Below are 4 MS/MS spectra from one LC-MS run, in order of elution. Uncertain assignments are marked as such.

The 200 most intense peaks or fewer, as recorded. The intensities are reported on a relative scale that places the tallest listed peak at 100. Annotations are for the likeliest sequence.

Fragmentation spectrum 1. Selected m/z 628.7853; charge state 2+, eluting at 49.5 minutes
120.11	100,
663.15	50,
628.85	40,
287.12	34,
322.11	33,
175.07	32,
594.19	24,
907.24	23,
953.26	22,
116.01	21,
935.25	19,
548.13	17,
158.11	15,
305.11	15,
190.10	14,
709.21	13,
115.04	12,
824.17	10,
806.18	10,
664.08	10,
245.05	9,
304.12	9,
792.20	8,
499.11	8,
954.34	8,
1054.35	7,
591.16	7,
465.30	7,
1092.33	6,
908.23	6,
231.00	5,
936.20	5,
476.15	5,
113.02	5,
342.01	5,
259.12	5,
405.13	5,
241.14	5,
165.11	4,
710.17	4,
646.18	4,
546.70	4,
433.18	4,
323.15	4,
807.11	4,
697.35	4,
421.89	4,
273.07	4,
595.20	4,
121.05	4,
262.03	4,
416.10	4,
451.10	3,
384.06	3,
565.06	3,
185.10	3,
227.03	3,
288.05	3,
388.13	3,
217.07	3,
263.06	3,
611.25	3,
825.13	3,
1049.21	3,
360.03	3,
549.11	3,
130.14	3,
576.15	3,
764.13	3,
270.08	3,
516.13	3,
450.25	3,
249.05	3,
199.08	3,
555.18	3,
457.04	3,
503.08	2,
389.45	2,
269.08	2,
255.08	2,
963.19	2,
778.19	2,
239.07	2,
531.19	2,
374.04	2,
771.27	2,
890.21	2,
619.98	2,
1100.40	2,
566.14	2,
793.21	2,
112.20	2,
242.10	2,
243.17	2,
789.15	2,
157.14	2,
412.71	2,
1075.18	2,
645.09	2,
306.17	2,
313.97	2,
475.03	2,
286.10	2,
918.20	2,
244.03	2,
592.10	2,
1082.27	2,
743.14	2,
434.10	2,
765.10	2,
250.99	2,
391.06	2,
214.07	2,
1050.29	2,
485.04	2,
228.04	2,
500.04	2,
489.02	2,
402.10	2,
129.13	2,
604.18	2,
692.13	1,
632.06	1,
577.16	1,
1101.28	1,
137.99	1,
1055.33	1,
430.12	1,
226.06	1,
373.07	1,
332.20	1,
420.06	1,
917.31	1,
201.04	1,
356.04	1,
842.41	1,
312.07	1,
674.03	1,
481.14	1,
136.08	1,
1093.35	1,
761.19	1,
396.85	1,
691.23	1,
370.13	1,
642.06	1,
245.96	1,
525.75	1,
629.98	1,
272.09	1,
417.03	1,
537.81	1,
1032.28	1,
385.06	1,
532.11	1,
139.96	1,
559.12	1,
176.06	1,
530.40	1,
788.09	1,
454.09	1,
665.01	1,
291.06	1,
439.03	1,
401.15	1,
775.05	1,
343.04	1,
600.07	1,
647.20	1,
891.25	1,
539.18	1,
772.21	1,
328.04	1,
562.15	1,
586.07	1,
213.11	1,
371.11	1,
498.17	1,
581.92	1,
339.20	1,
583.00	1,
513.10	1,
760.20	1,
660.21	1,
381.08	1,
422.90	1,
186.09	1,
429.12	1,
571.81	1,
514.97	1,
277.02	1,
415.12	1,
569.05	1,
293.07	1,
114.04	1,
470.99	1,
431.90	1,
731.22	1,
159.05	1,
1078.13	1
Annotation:
| m/z | ion |
|---|---|
| 175.07 | y1 +R |
| 322.11 | y2 +F |
| 594.19 | y4 +EE[+14.0157] |
| 709.21 | y5 +D |
| 824.17 | y6 +D |
| 953.26 | y7 +E |
| 304.12 | b2 +FR |
| 433.18 | b3 +E |
| 548.13 | b4 +D |
| 663.15 | b5 +D |
| 792.20 | b6 +E |
| 935.25 | b7 +E[+14.0157] |
| 305.11 | y2-NH3 |
| 576.15 | y4-H2O |
| 806.18 | y6-H2O |
| 1092.33 | y8-NH3 |
| 287.12 | b2-NH3 |
| 416.10 | b3-NH3 |
| 531.19 | b4-NH3 |
| 646.18 | b5-NH3 |
| 405.13 | a3 |
| 907.24 | a7 |
| 1054.35 | a8 |
| 417.03 | b3-NH3 isotope |
| 532.11 | b4-NH3 isotope |
| 549.11 | b4 isotope |
| 595.20 | y4 isotope |
| 647.20 | b5-NH3 isotope |
| 664.08 | b5 isotope |
| 710.17 | y5 isotope |
| 793.21 | b6 isotope |
| 807.11 | y6-H2O isotope |
| 825.13 | y6 isotope |
| 954.34 | y7 isotope |
| 1093.35 | y8-NH3 isotope |
ID: FREDDEE[+14.0157]FR - low, 50%; else FREDDE[+14.0157]EFR - low, 40%
Positional isomers that this scan does not fully resolve.

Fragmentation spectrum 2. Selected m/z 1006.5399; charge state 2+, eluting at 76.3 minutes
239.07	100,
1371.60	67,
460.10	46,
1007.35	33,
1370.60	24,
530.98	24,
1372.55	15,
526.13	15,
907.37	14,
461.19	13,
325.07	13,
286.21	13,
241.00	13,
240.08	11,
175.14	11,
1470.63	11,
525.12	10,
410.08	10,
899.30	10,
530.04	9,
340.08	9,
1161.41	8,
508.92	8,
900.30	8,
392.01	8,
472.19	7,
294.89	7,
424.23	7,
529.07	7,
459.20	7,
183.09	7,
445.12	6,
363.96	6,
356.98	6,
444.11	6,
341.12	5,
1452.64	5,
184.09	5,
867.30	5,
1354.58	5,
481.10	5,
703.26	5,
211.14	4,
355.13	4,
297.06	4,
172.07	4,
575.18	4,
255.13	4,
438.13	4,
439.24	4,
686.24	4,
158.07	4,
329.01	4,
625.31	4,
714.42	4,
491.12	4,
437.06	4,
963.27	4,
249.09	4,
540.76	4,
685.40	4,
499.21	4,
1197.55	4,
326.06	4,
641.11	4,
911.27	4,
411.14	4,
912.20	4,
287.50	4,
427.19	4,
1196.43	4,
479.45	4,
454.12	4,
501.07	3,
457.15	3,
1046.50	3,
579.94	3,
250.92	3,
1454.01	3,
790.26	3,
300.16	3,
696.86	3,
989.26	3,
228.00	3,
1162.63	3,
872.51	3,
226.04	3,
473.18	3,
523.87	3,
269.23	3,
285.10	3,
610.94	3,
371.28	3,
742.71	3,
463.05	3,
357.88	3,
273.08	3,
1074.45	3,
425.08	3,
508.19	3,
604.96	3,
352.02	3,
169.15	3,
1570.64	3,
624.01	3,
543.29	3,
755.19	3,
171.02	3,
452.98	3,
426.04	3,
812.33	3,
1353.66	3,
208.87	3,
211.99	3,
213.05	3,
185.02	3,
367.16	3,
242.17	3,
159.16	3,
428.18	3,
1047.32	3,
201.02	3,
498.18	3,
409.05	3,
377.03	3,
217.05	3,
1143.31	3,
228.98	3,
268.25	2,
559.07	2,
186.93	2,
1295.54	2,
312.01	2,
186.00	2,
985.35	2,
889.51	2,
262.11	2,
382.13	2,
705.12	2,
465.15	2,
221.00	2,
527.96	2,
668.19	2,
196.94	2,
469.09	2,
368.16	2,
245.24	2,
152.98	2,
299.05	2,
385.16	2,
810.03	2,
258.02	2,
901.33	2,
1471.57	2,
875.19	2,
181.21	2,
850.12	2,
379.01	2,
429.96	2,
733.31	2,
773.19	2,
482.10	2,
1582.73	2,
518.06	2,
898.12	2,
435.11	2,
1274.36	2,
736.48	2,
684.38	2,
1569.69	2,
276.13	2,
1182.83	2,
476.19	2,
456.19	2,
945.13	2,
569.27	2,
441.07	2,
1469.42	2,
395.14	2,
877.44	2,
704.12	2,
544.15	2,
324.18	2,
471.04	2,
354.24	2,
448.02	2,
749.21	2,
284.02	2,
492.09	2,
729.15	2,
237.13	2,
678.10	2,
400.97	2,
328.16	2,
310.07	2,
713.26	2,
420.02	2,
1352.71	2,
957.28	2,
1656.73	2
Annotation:
| m/z | ion |
|---|---|
| 175.14 | y1 +R |
| 460.10 | y4 +GIN[+0.9840] |
| 575.18 | y5 +D |
| 703.26 | y6 +K |
| 899.30 | y8 +PV |
| 1046.50 | y9 +F |
| 1370.60 | y12 +PIN |
| 172.07 | b2 +GN |
| 286.21 | b3 +N |
| 356.98 | b4 +A |
| 444.11 | b5 +S |
| 340.08 | b4-NH3 |
| 525.12 | b6-H2O |
| 526.13 | b6-NH3 |
| 258.02 | a3 |
| 329.01 | a4 |
| 461.19 | y4 isotope |
| 704.12 | y6 isotope |
| 1047.32 | y9 isotope |
ID: GNNASVVPINFPVKDGIN[+0.9840]R - fairly high, 95%
Modifications: deamidation on N18
Share of listed intensity explained: 18%

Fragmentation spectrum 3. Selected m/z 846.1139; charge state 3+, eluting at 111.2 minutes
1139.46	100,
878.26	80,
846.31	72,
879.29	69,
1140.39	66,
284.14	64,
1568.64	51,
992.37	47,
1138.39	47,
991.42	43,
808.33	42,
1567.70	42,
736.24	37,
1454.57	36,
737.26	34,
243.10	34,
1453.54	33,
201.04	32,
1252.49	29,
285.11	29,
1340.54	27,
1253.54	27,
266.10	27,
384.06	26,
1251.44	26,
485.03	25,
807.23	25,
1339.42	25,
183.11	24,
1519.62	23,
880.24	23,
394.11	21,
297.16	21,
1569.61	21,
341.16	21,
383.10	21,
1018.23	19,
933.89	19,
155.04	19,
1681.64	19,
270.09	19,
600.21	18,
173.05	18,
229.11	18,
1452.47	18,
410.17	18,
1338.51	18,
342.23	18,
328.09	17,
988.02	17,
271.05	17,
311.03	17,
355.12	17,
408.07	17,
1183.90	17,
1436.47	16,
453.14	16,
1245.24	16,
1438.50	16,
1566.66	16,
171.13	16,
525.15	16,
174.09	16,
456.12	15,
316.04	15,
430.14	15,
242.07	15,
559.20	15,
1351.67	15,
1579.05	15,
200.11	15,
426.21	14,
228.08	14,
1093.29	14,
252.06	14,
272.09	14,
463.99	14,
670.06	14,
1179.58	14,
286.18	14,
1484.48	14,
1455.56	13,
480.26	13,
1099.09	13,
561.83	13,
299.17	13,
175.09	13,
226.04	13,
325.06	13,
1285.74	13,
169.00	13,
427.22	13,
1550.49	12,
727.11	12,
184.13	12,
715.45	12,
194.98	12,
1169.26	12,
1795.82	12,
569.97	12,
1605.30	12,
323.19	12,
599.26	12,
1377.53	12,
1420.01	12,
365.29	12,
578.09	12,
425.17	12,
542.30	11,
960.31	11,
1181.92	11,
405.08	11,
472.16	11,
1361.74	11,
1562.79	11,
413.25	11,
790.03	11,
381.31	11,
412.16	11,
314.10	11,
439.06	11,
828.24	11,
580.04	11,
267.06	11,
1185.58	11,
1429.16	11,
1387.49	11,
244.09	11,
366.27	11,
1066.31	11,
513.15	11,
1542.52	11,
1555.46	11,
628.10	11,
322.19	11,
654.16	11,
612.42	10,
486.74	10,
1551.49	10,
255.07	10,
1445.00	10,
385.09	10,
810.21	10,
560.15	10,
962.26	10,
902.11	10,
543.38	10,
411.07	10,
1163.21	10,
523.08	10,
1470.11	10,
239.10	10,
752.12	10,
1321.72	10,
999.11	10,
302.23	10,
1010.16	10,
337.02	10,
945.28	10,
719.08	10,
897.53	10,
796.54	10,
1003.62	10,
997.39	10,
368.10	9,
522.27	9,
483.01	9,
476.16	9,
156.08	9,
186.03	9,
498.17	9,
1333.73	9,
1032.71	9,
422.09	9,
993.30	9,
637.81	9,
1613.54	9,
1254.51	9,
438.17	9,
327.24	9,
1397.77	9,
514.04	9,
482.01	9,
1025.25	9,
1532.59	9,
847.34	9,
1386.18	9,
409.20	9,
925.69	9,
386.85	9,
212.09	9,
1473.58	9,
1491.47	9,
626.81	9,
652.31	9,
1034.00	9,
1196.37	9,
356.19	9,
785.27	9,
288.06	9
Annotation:
| m/z | ion |
|---|---|
| 322.19 | y2 +FR |
| 243.10 | y3^2+ +Y |
| 600.21 | y4 +N[+0.9840] |
| 737.26 | y5 +H |
| 808.33 | y6 +A |
| 879.29 | y7 +A |
| 992.37 | y8 +I |
| 1139.46 | y9 +F |
| 1252.49 | y10 +I |
| 1453.54 | y12 +NS |
| 1567.70 | y13 +N |
| 997.39 | y18^2+ |
| 201.04 | b2 +LS |
| 472.16 | b5 +TVA |
| 542.30 | b12^2+ |
| 284.14 | b3-H2O |
| 383.10 | b4-H2O |
| 173.05 | a2 |
| 599.26 | b13^2+ or y15^3+ |
| 880.24 | y7 isotope |
| 993.30 | y8 isotope |
| 1140.39 | y9 isotope |
| 1253.54 | y10 isotope |
| 1454.57 | y12 isotope |
ID: LSTVAAAGANLNNSIFIAAHN[+0.9840]YFR - medium, 75%; else LSTVAAAGANLNNSIFIAAHNYFR at M+1 - very low, 10%; else other - very low, 15%
A deamidated peptide is hard to tell from a heavier isotope of the unmodified one.

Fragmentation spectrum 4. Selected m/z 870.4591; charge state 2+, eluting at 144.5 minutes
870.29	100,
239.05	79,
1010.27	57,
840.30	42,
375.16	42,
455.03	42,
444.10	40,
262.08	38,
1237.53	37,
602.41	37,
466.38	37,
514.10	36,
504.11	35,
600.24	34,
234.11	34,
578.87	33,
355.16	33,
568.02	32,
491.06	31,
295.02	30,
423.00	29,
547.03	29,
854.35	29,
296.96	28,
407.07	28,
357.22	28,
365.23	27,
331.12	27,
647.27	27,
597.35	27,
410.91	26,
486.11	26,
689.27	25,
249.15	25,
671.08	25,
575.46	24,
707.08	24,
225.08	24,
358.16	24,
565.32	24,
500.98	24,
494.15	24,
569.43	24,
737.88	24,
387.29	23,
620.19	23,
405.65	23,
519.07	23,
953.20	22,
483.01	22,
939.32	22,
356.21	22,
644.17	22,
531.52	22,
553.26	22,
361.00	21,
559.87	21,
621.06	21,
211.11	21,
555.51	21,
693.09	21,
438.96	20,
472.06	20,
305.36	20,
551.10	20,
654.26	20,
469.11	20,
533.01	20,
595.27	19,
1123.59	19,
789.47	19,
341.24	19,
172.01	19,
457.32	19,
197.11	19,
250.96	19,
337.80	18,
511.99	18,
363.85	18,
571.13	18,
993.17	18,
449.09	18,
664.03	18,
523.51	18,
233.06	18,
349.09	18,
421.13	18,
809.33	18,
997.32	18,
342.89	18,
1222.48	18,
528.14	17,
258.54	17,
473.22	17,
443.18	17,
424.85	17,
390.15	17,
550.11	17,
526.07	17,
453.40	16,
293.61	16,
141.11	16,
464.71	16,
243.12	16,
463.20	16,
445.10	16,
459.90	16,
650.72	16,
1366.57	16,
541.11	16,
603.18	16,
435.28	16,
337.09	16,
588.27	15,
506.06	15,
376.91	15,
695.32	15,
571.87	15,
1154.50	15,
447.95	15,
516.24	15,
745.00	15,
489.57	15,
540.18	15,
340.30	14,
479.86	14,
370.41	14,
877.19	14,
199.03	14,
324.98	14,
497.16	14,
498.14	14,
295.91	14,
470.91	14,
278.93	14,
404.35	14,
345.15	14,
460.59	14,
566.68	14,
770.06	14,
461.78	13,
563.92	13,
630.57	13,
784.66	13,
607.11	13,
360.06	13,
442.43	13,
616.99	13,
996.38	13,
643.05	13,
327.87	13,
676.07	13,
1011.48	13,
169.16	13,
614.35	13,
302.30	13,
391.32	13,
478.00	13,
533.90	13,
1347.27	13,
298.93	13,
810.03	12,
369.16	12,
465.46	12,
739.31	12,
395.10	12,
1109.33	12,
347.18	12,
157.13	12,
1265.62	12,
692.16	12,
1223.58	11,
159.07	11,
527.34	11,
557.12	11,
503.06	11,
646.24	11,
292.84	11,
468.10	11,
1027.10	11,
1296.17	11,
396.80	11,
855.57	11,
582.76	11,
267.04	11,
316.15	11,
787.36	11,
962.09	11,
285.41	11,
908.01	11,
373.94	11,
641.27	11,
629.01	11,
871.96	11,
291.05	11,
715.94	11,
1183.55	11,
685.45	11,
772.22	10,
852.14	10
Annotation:
| m/z | ion |
|---|---|
| 390.15 | y3 +NTR |
| 620.19 | y5 +E[+14.0157]S |
| 854.35 | y7 +FS |
| 1010.27 | y9 +GV |
| 1123.59 | y10 +L |
| 262.08 | b2 +NF |
| 375.16 | b3 +L |
| 504.11 | b4 +E |
| 787.36 | b7 +LLG |
| 357.22 | b3-H2O |
| 486.11 | b4-H2O |
| 600.24 | b5-NH3 |
| 234.11 | a2 |
| 347.18 | a3 |
ID: NFLELLGVFSE[+14.0157]SNTR - medium, 65%; else NFLELLGVFSESNTR[+14.0157] - very low, 25%
Positional isomers that this scan does not fully resolve.

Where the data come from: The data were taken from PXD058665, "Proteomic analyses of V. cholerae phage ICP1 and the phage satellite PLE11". Species in the dataset: Vibrio cholerae O1 biovar El Tor str. N16961 and Vibrio phage ICP1_2006_E. Sample details: strain: ICP1_2006_Dha_E deltaCRISPR deltacas2-3; material: purified ICP1 virions; genotype: PLE-negative host; treatment: infection with ICP1_2006_Dha_E deltaCRISPR deltacas2-3 at MOI 2.5. The digest was prepared with trypsin. The instrument in this experiment was Orbitrap Fusion Lumos; ions were fragmented by HCD. Fragment tolerance: 0.5 m/z.